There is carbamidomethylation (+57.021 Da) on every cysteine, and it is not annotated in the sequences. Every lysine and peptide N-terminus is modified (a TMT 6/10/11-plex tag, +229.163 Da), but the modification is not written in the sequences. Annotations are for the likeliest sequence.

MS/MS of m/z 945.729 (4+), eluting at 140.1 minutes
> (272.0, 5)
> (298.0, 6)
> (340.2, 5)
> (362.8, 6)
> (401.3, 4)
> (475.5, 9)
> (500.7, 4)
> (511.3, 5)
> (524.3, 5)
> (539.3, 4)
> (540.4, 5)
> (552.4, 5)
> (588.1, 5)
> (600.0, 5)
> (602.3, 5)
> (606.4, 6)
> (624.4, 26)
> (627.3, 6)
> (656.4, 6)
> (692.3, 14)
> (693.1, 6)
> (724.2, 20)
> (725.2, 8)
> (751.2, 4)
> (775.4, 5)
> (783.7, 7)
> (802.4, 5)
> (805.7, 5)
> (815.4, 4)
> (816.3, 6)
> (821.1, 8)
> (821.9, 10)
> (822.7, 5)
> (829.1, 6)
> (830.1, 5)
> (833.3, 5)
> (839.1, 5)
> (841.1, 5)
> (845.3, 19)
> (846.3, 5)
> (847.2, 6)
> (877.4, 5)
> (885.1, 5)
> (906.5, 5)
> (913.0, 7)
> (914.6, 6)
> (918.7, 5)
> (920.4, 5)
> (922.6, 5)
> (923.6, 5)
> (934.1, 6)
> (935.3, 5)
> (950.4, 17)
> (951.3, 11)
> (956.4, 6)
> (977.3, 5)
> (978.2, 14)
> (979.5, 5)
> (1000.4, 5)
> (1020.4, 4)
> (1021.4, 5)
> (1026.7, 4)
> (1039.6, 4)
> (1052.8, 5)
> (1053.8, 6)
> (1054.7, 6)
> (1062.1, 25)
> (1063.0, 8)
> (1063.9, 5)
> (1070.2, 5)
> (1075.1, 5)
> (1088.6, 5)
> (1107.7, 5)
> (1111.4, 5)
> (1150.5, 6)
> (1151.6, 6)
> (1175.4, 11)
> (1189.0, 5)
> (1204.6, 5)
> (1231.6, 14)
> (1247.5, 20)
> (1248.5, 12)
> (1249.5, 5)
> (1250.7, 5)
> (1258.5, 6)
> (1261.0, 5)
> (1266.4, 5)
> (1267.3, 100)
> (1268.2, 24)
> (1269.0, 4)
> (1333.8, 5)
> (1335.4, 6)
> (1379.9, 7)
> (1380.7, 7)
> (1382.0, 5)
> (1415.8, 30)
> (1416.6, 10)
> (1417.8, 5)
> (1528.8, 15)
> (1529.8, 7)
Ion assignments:
272.0,y2
627.3,y5
724.2,y6
950.4,y8
475.5,y8 2+
1247.5,y11
624.4,y11 2+
692.3,b12 2+
978.2,b17 2+
1062.1,b19 2+
1175.4,b21 2+
1231.6,b22 2+
1267.3,b23 2+
1415.8,b26 2+
1528.8,b28 2+
539.3,b3-NH3
725.2,y6 isotope
951.3,y8 isotope
1248.5,y11 isotope
Best match: RLGPVSALGMTAPEEDTPAPELAPEAPEPPEEPR
Estimated probability: 99%
Modifications: only the fixed ones; Molecular formula: C162[13C]4H264N41[15N]O56S; Monoisotopic mass: 3778.8927 Da; Bonds covered: 10 of 33; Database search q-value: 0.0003; Species: Homo sapiens; Residues the ladder does not order: R1-A12, P13-T17, P18-A19, P20-E21, P24-A26, P27-E28, P30-E32, P33-R34

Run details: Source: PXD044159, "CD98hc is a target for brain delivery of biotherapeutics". The sample comes from Homo sapiens. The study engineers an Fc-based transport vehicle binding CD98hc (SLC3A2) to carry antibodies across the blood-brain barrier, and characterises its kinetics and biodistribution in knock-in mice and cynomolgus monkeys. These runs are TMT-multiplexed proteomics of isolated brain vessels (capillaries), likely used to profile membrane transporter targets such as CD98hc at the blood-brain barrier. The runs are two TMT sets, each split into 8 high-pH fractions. Brain capillaries lysed in DDM buffer, sonicated, reduced/alkylated, TCA-precipitated, LysC/trypsin digested, TMT 10-plex labelled, pooled, high-pH reversed-phase fractionated into 8 fractions; LC-MS2/MS3 on Orbitrap Fusion. Enzyme used for proteolysis: trypsin. Setup: Orbitrap Fusion, CID. Fragment m/z values are accurate only to about 0.5.